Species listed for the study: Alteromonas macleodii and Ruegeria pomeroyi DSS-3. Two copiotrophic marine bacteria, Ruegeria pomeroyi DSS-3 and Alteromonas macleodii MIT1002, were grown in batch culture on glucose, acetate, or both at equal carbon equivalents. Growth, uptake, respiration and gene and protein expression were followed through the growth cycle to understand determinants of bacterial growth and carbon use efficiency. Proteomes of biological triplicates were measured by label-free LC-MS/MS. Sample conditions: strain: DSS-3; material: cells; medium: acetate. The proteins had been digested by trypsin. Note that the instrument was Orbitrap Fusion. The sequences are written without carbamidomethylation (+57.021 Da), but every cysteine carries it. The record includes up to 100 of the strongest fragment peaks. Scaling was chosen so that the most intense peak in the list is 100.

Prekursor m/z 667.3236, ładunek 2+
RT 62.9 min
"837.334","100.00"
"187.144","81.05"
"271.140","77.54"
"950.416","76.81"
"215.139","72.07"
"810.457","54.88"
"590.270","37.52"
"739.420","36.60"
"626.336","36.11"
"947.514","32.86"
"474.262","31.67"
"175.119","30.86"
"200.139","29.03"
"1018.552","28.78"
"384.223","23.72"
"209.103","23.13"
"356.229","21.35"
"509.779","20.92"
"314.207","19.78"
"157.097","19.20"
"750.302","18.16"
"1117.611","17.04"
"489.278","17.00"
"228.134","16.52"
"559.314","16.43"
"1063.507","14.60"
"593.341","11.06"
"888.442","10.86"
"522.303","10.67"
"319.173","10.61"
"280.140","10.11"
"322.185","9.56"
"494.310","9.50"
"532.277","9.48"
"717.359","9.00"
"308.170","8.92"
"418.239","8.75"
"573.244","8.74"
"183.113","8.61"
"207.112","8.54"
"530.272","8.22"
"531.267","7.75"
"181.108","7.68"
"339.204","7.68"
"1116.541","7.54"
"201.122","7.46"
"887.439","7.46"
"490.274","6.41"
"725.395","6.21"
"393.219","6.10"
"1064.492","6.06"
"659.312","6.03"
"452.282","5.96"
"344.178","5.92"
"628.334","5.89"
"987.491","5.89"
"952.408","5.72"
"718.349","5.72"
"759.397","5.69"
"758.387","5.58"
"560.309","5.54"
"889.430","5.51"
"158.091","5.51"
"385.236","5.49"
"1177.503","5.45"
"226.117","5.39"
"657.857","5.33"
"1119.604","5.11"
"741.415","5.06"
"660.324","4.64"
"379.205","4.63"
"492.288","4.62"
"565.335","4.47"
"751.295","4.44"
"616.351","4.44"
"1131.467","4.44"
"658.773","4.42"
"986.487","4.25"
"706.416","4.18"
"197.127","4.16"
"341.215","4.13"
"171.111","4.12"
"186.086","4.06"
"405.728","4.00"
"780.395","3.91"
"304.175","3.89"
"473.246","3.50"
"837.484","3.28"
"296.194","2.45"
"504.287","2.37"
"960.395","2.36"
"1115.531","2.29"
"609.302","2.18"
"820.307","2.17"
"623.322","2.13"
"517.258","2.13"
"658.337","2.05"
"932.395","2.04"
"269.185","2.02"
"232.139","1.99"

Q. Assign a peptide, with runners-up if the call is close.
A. {"GVNIISCPSCAR": "99%"}

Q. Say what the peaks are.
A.
b2	157.097
y1-NH3	158.091
y1	175.119
b3	271.140
int(IIS-H2O)	296.194
int(IIS)	314.207
a4	356.229
b4	384.223
y5-NH3	573.244
y5	590.270
y6	750.302
y7-NH3	820.307
y7	837.334
y8	950.416
y9	1063.507

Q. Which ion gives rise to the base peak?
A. m/z 837.334 is due to y7, that is, the last 7 residues (SCPSCAR), charge 1+.

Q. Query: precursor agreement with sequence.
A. That is an error of +3.6 ppm, since the calculated m/z is 667.3212.